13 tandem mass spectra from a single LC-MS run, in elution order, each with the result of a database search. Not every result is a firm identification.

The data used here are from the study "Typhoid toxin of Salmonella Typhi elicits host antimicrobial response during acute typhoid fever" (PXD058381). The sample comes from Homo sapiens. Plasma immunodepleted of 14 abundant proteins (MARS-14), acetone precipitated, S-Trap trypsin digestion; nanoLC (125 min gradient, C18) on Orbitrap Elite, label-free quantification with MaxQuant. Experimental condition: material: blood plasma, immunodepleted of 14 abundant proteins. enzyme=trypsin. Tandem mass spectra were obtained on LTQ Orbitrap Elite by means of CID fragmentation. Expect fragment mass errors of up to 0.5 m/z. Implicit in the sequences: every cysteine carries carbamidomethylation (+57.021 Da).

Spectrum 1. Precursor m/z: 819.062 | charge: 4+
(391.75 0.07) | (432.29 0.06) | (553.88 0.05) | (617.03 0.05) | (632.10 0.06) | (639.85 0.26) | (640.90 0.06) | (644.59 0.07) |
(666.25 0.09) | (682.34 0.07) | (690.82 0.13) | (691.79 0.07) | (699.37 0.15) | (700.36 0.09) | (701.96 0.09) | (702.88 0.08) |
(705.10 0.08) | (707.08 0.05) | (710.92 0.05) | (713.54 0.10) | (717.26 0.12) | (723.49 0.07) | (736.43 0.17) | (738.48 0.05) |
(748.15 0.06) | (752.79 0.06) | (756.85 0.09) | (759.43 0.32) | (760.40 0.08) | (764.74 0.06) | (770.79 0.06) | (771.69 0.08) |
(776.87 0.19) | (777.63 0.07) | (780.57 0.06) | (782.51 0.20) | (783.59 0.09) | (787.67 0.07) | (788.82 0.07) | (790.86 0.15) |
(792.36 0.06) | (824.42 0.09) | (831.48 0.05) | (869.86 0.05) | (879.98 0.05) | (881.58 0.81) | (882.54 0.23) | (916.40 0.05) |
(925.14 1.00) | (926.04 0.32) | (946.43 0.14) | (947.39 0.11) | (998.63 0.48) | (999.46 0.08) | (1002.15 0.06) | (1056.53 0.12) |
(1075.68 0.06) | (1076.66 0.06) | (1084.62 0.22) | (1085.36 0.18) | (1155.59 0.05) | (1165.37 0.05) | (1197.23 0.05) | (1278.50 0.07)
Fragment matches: y(3) +PCR (432.29) | y(6) +PRP (782.51) | y(6)^2 (391.75) | y(11)^2 (701.96) | y(12)^2 +D (759.43) | y(14)^2 +DE (881.58) | y(15)^2 +S (925.14) | y(16)^3 +F (666.25) | y(18)^2 +GD (1084.62) | y(19)^3 +C (776.87) | b(6) (717.26) | b(7) +N (831.48) | b(8) +D (946.43) | b(9)^2 +C (553.88) | b(11) +GD (1278.50) | b(11)^2 (639.85) | b(12)^2 +F (713.54) | b(13)^2 +S (756.85) | b(6)-18 (699.37) | y(8) or y(16)^2 (998.63) | y(6) isotope (783.59)
Putative peptide: LRCN(+0.98)GDNDCGDFSDEDDCESEPRPPCR [80%]; else LRCNGDN(+0.98)DCGDFSDEDDCESEPRPPCR [5%]
Protein: Complement component C9 (C9, P02748)
Protein positions: 117-143
Neutral mass: 3272.219 Da

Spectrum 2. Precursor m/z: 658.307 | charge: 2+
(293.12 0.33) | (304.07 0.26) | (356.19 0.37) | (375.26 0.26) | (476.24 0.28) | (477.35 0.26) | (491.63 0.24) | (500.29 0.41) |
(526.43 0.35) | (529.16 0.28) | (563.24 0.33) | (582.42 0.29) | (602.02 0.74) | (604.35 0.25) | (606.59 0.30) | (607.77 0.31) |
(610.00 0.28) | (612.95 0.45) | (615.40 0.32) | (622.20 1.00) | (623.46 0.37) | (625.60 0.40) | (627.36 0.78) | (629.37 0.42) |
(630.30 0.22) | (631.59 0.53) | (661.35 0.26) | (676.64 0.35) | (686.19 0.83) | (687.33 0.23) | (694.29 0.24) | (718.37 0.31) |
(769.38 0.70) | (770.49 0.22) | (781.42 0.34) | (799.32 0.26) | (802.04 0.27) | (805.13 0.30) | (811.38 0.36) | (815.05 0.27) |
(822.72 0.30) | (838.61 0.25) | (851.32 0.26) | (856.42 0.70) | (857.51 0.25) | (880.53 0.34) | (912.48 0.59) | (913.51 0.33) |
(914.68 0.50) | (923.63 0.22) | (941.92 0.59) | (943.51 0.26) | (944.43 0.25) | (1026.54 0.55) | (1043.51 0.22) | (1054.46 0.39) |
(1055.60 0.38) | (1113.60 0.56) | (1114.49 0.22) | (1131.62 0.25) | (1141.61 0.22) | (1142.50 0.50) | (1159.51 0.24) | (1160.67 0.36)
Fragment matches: y(3) +LSR (375.26) | y(5) +SC (622.20) | y(6) +F (769.38) | y(7) +S (856.42) | y(8) +S (943.51) | y(10) +ST (1131.62) | b(6) (694.29) | b(7) +S (781.42) | b(9) +CL (1054.46) | b(10) +S (1141.61) | y(5)-18 (604.35) | b(3)-17 (356.19) | b(5)-18 (529.16) | y(6) isotope (770.49) | y(7) isotope (857.51)
Putative peptide: (+27.99)-RSTSSFSCLSR [80%]; else RS(+27.99)TSSFSCLSR [5%]; else none of these [15%]
Protein: Keratin, type II cytoskeletal 2 epidermal (KRT2, P35908)
Protein positions: 35-45
Neutral mass: 1314.599 Da

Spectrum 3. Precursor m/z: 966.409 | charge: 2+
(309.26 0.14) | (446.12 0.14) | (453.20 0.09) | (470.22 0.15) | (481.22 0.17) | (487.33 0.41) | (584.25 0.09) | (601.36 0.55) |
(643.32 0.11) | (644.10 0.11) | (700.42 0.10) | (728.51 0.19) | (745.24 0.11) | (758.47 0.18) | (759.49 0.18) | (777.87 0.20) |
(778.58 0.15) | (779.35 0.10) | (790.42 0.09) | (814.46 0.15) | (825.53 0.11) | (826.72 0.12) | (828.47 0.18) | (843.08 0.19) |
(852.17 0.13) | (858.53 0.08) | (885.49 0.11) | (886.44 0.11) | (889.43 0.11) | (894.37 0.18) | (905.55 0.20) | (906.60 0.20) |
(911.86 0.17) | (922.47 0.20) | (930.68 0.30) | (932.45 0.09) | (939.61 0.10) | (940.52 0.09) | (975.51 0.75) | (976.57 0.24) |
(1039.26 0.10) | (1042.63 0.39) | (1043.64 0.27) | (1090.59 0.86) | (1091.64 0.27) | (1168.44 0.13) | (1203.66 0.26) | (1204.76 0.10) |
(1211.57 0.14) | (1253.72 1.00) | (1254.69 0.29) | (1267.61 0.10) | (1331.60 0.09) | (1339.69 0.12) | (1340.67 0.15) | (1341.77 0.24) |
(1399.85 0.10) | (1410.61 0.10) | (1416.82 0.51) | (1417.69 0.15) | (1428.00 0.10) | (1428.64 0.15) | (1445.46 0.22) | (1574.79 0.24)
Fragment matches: y(4) (487.33) | y(5) +N (601.36) | y(8) +PNY (975.51) | y(9) +S(+27.99) (1090.59) | y(10) +Y (1253.72) | y(11) +Y (1416.82) | y(12)^2 +T (759.49) | y(13) +G (1574.79) | b(10) (1168.44) | b(11) +Y (1331.60) | b(12)-17 (1428.64) | a(7) (814.46) | y(8) isotope (976.57) | y(9) isotope (1091.64) | y(10) isotope (1254.69) | y(11) isotope (1417.69)
Putative peptide: NNEGTYYS(+27.99)PNYNPQSR [90%]
Modified residues: formylation on S8
Protein: Ceruloplasmin (CP, P00450)
Protein positions: 485-500
Neutral mass: 1930.803 Da

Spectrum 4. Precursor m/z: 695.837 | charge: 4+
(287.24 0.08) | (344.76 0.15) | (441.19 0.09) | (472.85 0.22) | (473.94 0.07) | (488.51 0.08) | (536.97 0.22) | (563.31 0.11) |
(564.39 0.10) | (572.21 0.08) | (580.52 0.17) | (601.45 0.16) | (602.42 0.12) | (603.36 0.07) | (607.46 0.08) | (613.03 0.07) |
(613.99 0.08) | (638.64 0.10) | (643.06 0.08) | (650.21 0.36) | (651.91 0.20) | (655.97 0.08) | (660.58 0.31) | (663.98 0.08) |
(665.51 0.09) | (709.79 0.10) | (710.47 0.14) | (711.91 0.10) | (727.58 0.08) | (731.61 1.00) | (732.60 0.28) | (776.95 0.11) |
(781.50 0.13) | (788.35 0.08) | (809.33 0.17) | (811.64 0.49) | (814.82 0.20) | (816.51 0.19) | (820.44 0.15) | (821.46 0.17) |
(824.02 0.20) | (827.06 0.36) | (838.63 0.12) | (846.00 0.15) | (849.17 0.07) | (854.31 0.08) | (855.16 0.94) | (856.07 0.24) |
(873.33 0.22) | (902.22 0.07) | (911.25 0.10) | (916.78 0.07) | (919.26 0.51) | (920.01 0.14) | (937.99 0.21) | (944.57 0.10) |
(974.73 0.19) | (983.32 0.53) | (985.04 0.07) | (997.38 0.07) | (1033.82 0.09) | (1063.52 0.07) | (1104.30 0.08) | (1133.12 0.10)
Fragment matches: y(4) (488.51) | y(13)^2 (731.61) | y(14)^2 +C (811.64) | y(15)^2 +S (855.16) | y(16)^2 +Q (919.26) | y(16)^3 (613.03) | y(17)^2 +Q (983.32) | y(17)^3 (655.97) | y(19)^3 +SQ (727.58) | b(5) (601.45) | b(6)^2 +S (344.76) | b(7) +Q (816.51) | b(8) +Q (944.57) | b(8)^2 (472.85) | b(9)^2 +Q (536.97) | b(10)^2 +S (580.52) | b(11)^2 +C (660.58) | b(18)^2 (1033.82) | b(2)-17 (287.24)
Putative peptide: FRPTVSQQQSCPTCSTSLLNGHFK [90%]
Modified residues: only the fixed ones
Protein: Inter-alpha-trypsin inhibitor heavy chain H1 (ITIH1, P19827)
Protein positions: 234-257
Neutral mass: 2779.319 Da

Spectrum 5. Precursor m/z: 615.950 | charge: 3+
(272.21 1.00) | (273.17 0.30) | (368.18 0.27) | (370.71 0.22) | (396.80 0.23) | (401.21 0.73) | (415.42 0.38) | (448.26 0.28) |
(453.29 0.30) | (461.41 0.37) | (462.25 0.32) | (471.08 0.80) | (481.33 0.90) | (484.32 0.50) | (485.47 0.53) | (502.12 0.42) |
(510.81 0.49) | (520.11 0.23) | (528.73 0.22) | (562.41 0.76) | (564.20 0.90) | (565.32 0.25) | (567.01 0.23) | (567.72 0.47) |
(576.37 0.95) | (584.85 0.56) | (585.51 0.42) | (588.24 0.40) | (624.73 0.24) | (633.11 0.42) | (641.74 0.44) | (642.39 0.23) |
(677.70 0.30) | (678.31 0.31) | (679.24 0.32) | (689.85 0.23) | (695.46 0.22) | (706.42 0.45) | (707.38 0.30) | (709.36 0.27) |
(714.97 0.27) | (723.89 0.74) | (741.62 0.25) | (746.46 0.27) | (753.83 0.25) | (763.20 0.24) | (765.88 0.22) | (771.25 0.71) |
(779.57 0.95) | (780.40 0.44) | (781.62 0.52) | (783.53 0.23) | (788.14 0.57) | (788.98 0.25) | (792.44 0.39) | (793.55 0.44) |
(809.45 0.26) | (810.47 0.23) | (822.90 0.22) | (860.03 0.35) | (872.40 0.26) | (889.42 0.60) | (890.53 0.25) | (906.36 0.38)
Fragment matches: y(2) +PR (272.21) | y(3) +E (401.21) | y(4) +Y (564.20) | y(5) +N (678.31) | y(6) +N (792.44) | y(7) +N (906.36) | y(9)^2 +NM (576.37) | b(4) (481.33) | b(6) +IT (695.46) | b(7) +N (809.45) | b(8)^2 +M (471.08) | b(10)^2 +NN (584.85) | b(11)^2 +N (641.74) | b(13)^2 +YE (788.14) | y(4) isotope (565.32)
Putative peptide: FD(-18.01)HVITNMNNNYEPR [80%]; else FDHVIT(-18.01)NMNNNYEPR [10%]; else none of these [10%]
Protein: Complement C1q subcomponent subunit B (C1QB, P02746)
Protein positions: 142-156
Neutral mass: 1844.828 Da

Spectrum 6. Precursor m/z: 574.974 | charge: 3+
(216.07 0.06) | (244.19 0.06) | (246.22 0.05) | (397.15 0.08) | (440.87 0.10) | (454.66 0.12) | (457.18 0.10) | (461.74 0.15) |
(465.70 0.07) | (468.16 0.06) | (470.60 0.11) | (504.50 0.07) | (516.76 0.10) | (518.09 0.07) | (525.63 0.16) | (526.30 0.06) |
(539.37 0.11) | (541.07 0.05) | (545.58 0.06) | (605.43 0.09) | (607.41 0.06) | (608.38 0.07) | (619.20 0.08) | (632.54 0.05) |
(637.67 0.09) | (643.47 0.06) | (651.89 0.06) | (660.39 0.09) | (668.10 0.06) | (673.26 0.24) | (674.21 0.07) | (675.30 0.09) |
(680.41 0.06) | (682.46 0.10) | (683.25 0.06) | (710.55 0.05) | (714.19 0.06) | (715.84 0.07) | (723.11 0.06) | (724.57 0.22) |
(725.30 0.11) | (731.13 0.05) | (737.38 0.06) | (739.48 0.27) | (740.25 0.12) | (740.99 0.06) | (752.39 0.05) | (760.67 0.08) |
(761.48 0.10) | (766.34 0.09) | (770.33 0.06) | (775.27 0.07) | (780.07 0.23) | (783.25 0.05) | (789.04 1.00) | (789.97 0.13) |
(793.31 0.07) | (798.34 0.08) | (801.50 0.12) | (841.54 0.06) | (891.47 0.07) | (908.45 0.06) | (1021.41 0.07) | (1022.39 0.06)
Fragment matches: y(2) +VK (246.22) | y(6) (673.26) | y(7) +Q (801.50) | y(9)^2 +FE (539.37) | y(13)^2 (710.55) | b(7) (793.31) | b(8)^2 +E (461.74) | b(9)^2 +Q (525.63) | b(13)^2 (739.48) | b(14)^2 +V (789.04) | b(9)-18^2 (516.76) | b(14)-18^2 (780.07) | y(6) isotope (674.21)
Putative peptide: (+27.99)-KFPSGTFEQVSQLVK [50%]; else KFPS(+27.99)GTFEQVSQLVK [20%]; else KFPSGT(+27.99)FEQVSQLVK [10%]; else K(+27.99)FPSGTFEQVSQLVK [5%]
Protein: Vitamin D-binding protein (GC, P02774)
Protein positions: 51-65
Neutral mass: 1721.900 Da

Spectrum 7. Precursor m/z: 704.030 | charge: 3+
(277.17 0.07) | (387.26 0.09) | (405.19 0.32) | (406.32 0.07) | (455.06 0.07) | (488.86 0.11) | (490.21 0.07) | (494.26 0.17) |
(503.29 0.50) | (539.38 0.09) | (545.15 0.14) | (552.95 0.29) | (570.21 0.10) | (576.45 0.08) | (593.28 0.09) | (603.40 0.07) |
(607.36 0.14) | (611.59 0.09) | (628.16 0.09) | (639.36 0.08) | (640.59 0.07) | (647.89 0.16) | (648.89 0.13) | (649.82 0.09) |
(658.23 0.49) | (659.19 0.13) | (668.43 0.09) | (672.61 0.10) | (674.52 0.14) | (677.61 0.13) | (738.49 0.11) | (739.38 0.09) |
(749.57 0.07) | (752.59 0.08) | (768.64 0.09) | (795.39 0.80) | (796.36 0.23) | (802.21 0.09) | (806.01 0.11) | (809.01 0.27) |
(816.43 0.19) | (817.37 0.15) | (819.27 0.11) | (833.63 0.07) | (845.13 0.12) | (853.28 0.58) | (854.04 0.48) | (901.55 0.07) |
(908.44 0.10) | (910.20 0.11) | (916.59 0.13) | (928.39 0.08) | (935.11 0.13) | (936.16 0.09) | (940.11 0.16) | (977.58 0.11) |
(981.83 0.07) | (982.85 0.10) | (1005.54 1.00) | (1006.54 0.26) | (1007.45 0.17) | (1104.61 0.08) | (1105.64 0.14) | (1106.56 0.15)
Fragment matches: y(4) (494.26) | y(5) +I (607.36) | y(6) +M (738.49) | y(7) +G (795.39) | y(8) +L (908.44) | y(9) +P (1005.54) | y(9)^2 (503.29) | y(15)^2 (853.28) | y(16)^2 +Y (935.11) | b(3) +KIY (405.19) | b(5) +PT (603.40) | b(8) +VN(+0.98)C (977.58) | b(9) +Q (1105.64) | b(11)^2 +PL (658.23) | b(13)^2 +GM (752.59) | b(14)^2 +I (809.01) | y(2)-17 (277.17) | b(3)-18 (387.26) | b(3) isotope (406.32) | y(7) isotope (796.36) | y(9) isotope (1006.54)
Putative peptide: KIYPTVN(+0.98)CQPLGMISLM(+15.99)K [55%]; else KIYPTVNCQ(+0.98)PLGMISLM(+15.99)K [45%]
Protein: Kininogen-1 (KNG1, P01042)
Protein positions: 363-380
Neutral mass: 2109.068 Da

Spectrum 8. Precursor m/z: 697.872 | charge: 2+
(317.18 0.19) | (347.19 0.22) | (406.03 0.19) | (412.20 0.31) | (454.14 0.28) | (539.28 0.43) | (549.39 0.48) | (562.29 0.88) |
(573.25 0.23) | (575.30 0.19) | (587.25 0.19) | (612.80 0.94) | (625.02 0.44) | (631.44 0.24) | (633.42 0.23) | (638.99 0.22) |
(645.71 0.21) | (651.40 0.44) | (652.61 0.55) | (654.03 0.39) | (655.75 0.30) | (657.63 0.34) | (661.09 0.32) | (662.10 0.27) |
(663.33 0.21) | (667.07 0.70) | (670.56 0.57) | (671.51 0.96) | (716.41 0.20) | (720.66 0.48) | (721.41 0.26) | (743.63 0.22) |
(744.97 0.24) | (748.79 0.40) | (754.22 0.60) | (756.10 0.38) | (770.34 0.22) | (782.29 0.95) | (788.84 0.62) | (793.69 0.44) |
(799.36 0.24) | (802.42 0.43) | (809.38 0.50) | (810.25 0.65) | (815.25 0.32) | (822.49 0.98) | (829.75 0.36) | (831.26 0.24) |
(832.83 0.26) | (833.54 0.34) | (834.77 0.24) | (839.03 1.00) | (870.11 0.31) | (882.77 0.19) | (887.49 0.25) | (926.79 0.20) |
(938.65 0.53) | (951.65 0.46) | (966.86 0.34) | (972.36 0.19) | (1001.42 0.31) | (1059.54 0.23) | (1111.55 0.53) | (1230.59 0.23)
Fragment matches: y(3) +SIK (347.19) | y(5) +SQ (562.29) | y(7) +FI (822.49) | y(8) +E (951.65) | y(9) +C (1111.55) | y(10)^2 +L (612.80) | b(5) (573.25) | b(7) +FI (833.54) | b(11)-18 (1230.59)
Putative peptide: AVLCEFISQSIK [99%]
Modified residues: only the fixed ones
Protein: Apolipoprotein B-100 (APOB, P04114)
Protein positions: 3191-3202
Neutral mass: 1393.729 Da

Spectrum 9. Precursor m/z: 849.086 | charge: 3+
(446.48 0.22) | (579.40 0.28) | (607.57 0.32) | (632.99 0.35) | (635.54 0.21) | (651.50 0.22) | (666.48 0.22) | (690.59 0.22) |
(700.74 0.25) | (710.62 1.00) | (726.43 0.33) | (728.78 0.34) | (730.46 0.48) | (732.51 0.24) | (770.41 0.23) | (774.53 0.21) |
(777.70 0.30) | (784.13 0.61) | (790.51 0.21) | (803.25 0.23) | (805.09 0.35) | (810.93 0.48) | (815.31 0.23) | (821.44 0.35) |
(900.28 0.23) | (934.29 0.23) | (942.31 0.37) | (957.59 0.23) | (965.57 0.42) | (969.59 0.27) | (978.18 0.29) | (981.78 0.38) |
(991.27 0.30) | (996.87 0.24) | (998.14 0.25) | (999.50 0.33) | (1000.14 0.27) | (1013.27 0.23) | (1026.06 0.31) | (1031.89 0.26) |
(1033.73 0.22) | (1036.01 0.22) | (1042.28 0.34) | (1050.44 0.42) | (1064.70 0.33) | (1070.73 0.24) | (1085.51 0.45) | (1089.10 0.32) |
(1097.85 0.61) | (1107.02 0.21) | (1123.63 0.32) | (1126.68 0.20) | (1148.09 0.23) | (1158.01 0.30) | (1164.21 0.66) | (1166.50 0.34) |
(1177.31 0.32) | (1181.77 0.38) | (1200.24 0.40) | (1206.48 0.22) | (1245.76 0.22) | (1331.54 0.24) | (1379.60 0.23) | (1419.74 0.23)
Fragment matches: y(6) (710.62) | y(9) +SCQ (1085.51) | y(10)^2 +Q (607.57) | b(9) (957.59) | b(10) +I (1070.73) | b(11)^2 +S (579.40) | b(13) +SS (1331.54) | b(13)^2 (666.48) | b(14)^2 +Q (730.46) | b(18)^2 (999.50) | b(20)^2 +TL (1107.02) | b(21)^2 +D (1164.21) | y(4) or b(4) (446.48) | y(19)^2 or b(19)^2 (1050.44)
Putative peptide: GMTRPLSTLISSSQSCQYTLDAK via the M+1 peak [85%]; else none of these [15%]
Modified residues: only the fixed ones
Protein: Apolipoprotein B-100 (APOB, P04114)
Protein positions: 230-252
Neutral mass: 2544.236 Da (M+1 peak)

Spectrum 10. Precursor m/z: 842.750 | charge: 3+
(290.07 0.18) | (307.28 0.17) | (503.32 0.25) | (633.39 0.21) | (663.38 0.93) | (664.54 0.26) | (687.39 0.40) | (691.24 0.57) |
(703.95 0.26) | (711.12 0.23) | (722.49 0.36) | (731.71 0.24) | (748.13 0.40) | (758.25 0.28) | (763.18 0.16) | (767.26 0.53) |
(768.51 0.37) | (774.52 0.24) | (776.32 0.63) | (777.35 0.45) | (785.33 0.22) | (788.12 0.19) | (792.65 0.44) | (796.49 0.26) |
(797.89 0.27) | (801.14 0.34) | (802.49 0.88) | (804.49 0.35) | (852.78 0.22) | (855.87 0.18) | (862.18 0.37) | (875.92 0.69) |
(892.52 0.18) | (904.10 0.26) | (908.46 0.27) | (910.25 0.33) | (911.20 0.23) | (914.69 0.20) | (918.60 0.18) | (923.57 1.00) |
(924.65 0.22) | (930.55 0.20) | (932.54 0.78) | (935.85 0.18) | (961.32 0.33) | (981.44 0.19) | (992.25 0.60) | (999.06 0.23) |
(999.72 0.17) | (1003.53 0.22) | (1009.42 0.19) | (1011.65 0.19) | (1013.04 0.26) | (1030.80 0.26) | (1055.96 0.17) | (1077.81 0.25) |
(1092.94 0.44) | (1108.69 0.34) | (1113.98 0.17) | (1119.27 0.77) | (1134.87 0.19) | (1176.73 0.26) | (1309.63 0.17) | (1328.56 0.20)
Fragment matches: y(5) (503.32) | y(6) +C (663.38) | y(7) +I (776.32) | y(8) +F (923.57) | y(15)^2 (797.89) | b(14)^2 (731.71) | b(15)^2 +A (767.26) | b(16)^2 +A (802.49) | b(17)^2 +F (875.92) | b(23)^2 (1176.73) | b(14)-18^2 (722.49) | b(19)-18^2 (1003.53) | b(9) or b(18)^2 (932.54) | y(6) isotope (664.54) | y(8) isotope (924.65)
Putative peptide: (+27.99)-EVGTPHGIILDSVDAAFICPGSSR [35%]; else none of these [65%]
Neutral mass: 2525.228 Da

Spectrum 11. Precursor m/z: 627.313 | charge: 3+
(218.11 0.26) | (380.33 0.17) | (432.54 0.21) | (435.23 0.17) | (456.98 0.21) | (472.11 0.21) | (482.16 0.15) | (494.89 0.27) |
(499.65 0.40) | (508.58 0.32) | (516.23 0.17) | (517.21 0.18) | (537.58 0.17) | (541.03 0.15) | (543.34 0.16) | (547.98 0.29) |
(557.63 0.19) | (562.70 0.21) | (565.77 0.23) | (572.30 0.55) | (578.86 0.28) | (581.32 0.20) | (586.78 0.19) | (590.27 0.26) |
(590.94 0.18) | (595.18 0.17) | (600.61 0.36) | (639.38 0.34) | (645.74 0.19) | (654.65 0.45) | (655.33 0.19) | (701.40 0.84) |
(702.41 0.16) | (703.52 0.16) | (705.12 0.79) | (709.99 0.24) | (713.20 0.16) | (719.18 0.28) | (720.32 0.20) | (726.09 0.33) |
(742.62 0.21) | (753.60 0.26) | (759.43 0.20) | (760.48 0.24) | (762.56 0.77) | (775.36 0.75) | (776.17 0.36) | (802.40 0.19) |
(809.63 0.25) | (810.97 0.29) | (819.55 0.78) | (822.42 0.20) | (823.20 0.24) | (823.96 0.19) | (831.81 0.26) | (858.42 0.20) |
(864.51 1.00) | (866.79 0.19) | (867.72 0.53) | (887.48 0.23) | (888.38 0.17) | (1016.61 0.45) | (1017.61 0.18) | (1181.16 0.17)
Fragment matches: y(2) +AK (218.11) | y(5) +QLI (572.30) | y(6) +E (701.40) | y(7) +Y (864.51) | y(10)^2 +RQE (639.38) | y(11)^2 +M (705.12) | y(12)^2 +D (762.56) | y(13)^2 +N (819.55) | b(4) (472.11) | b(6) +MR (759.43) | b(6)^2 (380.33) | b(7) +Q (887.48) | b(9)^2 +EY (590.27) | b(10)^2 +E (654.65) | b(12)^2 +QL (775.36) | b(13)^2 +I (831.81) | b(14)^2 +A (867.72) | b(7)-18^2 (435.23) | b(9)-18^2 (581.32) | b(10)-18^2 (645.74) | b(11)-18^2 (709.99) | b(14)-18^2 (858.42) | b(8)^2 or y(12)^3 (508.58) | y(6) isotope (702.41) | b(7) isotope (888.38)
Putative peptide: (+27.99)-TLNDMRQEYEQLIAK [85%]; else none of these [15%]
Modified residues: formylation on the N-terminus
Protein: Keratin, type I cytoskeletal 9 (KRT9, P35527)
Protein positions: 322-336
Neutral mass: 1878.917 Da

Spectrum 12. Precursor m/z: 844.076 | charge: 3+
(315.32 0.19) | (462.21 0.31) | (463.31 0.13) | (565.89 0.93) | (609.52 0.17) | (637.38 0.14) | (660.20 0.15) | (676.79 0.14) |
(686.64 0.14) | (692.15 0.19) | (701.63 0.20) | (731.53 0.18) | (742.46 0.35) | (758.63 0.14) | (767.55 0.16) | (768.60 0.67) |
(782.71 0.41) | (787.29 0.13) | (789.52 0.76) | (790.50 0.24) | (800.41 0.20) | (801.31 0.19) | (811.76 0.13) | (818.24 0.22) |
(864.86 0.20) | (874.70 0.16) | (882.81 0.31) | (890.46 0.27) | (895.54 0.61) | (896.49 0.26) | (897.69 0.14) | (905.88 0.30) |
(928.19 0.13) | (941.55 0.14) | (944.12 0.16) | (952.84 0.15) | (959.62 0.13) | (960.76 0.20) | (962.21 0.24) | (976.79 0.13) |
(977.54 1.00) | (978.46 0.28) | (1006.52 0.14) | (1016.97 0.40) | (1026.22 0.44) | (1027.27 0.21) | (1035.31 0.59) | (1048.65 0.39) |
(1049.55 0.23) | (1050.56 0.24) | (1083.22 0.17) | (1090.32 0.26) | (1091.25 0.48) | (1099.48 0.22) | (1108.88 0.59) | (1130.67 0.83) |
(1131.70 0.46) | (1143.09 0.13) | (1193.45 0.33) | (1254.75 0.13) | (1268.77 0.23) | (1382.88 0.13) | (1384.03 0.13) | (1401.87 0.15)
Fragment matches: y(7) (789.52) | y(8) +T (890.46) | y(9) +S (977.54) | y(10) +A (1048.65) | y(16)^2 (882.81) | y(19)^2 +FSA (1035.31) | y(20)^2 +F (1108.88) | b(3) +NSL (315.32) | b(4) +F (462.21) | b(5) +F (609.52) | b(7) +SA (767.55) | b(8) +Q (895.54) | b(11) +PFE (1268.77) | b(19)^2 (1050.56) | y(9)-18 (959.62) | b(14)-18^2 (768.60) | b(4) isotope (463.31) | y(7) isotope (790.50) | b(8) isotope (896.49) | y(9) isotope (978.46) | y(10) isotope (1049.55)
Putative peptide: NSLFFSAQPFEITASTNN(+0.98)EGNLK [40%]; else NSLFFSAQPFEITASTN(+0.98)NEGNLK [35%]; else NSLFFSAQPFEITASTNNEGN(+0.98)LK [15%]
Protein: Apolipoprotein B-100 (APOB, P04114)
Protein positions: 3035-3057
Neutral mass: 2529.206 Da

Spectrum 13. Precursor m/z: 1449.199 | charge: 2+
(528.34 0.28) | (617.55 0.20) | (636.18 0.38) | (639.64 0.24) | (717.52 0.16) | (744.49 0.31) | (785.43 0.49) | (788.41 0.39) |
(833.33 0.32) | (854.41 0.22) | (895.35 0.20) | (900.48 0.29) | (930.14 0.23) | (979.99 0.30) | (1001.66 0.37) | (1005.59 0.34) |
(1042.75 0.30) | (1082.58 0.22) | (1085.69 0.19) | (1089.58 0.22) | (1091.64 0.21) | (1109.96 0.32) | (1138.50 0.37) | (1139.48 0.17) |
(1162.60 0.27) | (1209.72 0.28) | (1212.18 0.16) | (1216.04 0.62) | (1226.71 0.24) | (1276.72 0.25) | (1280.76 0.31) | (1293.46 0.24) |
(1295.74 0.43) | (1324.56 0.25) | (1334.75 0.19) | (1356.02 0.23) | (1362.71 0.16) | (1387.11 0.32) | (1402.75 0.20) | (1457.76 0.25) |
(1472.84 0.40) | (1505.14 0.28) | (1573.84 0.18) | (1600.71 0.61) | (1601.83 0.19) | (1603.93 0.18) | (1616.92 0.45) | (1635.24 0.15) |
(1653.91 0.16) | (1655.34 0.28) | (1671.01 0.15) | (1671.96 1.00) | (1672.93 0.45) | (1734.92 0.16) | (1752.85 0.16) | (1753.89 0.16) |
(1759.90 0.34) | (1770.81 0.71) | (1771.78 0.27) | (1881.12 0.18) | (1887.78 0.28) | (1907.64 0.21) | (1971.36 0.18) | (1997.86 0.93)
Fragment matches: y(11) (1138.50) | y(13) +SV (1324.56) | y(15) +EF (1600.71) | y(17) +VA (1770.81) | y(19) +NI (1997.86) | b(7) (785.43) | b(8) +D (900.48) | b(11) +NIV (1226.71) | b(14) +AEF (1573.84) | b(16) +SV (1759.90) | y(17)-18 (1752.85) | b(11)-17 (1209.72) | y(11) isotope (1139.48) | y(15) isotope (1601.83) | y(17)-18 isotope (1753.89) | y(17) isotope (1771.78)
Putative peptide: PEGLFLQDNIVAEFSVDETGQMSATAK [90%]
Modified residues: none
Protein: Retinol-binding protein 4 (RBP4, P02753)
Protein positions: 50-76
Neutral mass: 2896.383 Da